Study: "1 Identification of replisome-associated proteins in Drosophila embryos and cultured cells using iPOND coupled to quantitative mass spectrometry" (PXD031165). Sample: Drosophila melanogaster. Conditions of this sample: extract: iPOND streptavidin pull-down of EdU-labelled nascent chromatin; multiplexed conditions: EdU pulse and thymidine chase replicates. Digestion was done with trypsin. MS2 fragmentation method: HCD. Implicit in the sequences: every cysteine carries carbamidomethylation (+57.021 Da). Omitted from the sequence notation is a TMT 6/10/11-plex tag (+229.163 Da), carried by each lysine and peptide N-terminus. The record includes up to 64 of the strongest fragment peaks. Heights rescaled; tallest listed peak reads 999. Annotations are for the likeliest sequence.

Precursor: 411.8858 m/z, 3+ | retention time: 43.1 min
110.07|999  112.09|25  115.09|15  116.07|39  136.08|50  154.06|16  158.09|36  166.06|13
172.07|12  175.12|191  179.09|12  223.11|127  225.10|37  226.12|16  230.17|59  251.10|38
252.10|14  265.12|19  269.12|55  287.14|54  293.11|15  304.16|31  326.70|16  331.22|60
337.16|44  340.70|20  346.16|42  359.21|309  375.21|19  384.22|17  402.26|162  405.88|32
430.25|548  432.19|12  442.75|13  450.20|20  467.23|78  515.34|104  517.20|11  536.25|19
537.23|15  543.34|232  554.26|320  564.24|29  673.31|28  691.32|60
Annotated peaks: y1 +R (175.12), y2 +E (304.16), y3 +Y (467.23), y4 +S (554.26), y5 +H (691.32), y5 2+ (346.16), b1 +E (359.21), b2 +A (430.25), b3 +I (543.34), b4 2+ +H (340.70), b5 2+ +S (384.22), y1-NH3 (158.09), y2-NH3 (287.14), y3-NH3 (450.20), y4-H2O (536.25), y4-NH3 (537.23), y5-H2O (673.31), y5-H2O 2+ (337.16), b5-H2O 2+ (375.21), a1 (331.22), a2 (402.26), a3 (515.34), parent-H2O 3+ (405.88), internal SY-CO (223.11), internal HS (225.10), internal SY (251.10), internal YE-CO (265.12), internal YE (293.11), internal HSYE (517.20), imm. H (110.07), imm. R-NH3 (112.09), imm. Y (136.08), whole tag (230.17)
Top hit: EAIHSYER
Reliability: 0.99
Calculated monoisotopic mass: 1232.6352 Da; Share of listed intensity explained: 94%; Backbone bonds with an ion: 7 of 7; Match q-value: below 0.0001; Species: Drosophila melanogaster; Neutral mass: 1232.636 Da